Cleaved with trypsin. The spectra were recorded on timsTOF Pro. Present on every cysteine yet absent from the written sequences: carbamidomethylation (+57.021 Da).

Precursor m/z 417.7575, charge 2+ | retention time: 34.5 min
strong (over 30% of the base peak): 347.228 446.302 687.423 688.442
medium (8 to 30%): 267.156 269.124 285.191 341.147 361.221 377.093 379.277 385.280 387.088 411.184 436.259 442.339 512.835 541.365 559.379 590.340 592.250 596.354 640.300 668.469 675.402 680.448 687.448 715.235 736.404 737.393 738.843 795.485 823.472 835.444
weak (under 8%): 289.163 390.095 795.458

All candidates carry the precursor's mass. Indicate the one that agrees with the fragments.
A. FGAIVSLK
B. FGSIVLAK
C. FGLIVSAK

Which one? A, FGAIVSLK.

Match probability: 99%
Assignments: 347.228 -> y3; 446.302 -> y4; 541.365 -> y5-H2O; 559.379 -> y5; 687.448 -> y7